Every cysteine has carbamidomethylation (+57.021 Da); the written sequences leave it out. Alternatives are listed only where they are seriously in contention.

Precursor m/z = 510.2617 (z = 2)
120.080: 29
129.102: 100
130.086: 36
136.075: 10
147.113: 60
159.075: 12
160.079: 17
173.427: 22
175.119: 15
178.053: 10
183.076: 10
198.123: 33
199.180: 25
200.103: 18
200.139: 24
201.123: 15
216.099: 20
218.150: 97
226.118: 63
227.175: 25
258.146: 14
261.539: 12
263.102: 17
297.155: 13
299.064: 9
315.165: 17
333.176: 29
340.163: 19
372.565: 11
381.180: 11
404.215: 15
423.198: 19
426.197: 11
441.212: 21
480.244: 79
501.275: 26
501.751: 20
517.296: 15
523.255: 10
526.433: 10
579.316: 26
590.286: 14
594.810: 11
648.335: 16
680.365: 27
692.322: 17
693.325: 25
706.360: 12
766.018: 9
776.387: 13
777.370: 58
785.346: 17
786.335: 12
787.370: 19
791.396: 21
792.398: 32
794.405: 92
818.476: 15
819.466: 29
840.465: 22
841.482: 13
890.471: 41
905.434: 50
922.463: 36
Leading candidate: PQNTVFDAK (firm)
Formula: C45H70N12O15; Monoisotopic mass: 1018.5084 Da; Mass error: +0.5 ppm; Explained intensity: 62%; Bonds covered: 8 of 8; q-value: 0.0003; Observed mass: 1018.509 Da; Specificity: one end was not made by the enzyme; Stretches of unproven order: none
Identified fragments:
120.080  imm(F)
129.102  y1-18
130.086  y1-17
147.113  y1
198.123  a2
200.139  y2-18
201.123  y2-17
216.099  int(NT)
218.150  y2
226.118  b2
263.102  int(FD)
315.165  y3-18
333.176  y3
340.163  b3
423.198  b4-18
441.212  b4
480.244  y4
501.751  p-17^2+
523.255  b5-17
579.316  y5
680.365  y6
776.387  y7-18
777.370  y7-17
785.346  b7-17
794.405  y7
905.434  y8-17
922.463  y8

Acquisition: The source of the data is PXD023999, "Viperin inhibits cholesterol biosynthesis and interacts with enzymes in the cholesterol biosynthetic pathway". In terms of species, the sample is from Homo sapiens. The sample: strain: HEK293T; material: cells; genotype: 3x-FLAG empty vector; treatment: anti-FLAG pull-down; extract: anti-FLAG immunoprecipitation. Proteins were subjected to digestion with trypsin. The peptide ions were fragmented by HCD; the mass spectrometer was Orbitrap Fusion.